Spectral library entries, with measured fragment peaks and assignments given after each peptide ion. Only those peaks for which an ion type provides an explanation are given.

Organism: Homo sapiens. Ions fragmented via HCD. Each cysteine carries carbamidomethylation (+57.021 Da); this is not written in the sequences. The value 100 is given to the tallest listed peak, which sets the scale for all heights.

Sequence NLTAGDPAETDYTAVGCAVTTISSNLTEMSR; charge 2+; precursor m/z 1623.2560
228.134	7	b2
262.150	12	y2
298.139	7	internal PAE
311.170	3	b3-H2O
345.140	5	internal TAGD
382.208	7	b4-H2O
393.192	15	y3
514.214	17	internal PAETD
522.232	14	y4
554.256	4	b6-H2O
572.267	7	b6
623.283	15	y5
677.276	4	internal PAETDY
850.403	4	y7
869.395	7	b9
937.437	13	y8
970.466	5	b10
1024.470	100	y9
1137.550	21	y10
1238.608	30	y11
1328.607	6	y25-H2O²⁺
1337.632	10	y25²⁺
1339.655	55	y12
1420.626	13	b14
1438.717	24	y13
1501.686	7	b15-H2O
1502.659	7	b15-NH3
1509.761	7	y14
1519.684	15	b15
1669.774	7	y15
1726.805	84	y16
1825.872	21	y17
1896.920	18	y18
2377.074	14	y22
2506.135	5	y23
2674.248	6	y25
2675.240	11	y25 13C
ID confidence: 0.99

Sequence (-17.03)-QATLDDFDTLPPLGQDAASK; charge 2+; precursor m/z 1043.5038
147.113	2	y1
217.118	5	y2-NH3
234.145	2	y2
284.124	8	b3
330.167	4	internal TLD
344.145	6	internal LDD
364.149	2	internal FDT
369.213	8	a4
379.195	3	b4-H2O
397.209	13	b4
445.191	4	internal TLDD
512.233	10	b5
608.306	5	internal PPLGQD
627.262	29	b6
676.324	5	y7
774.328	7	b7
886.466	5	y9
965.502	5	y10-H2O
972.402	5	b9-H2O
983.515	100	y10
990.403	8	b9
1096.601	4	y11
1197.647	2	y12
1312.685	3	y13
ID confidence: 0.99

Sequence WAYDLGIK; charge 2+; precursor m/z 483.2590
129.102	19	y1-H2O
130.086	20	y1-NH3
136.076	26	imm. Y
147.113	27	y1
159.091	100	imm. W
201.123	3	internal DL-CO
229.118	4	internal DL
230.129	34	a2
258.123	13	b2
260.196	14	y2
279.098	5	internal YD
284.196	3	internal LGI
286.140	16	internal DLG
317.218	34	y3
350.134	9	internal AYD
399.224	6	internal DLGI
430.302	79	y4
449.202	14	internal YDLG
545.329	26	y5
708.392	47	y6
779.429	47	y7
ID confidence: 0.99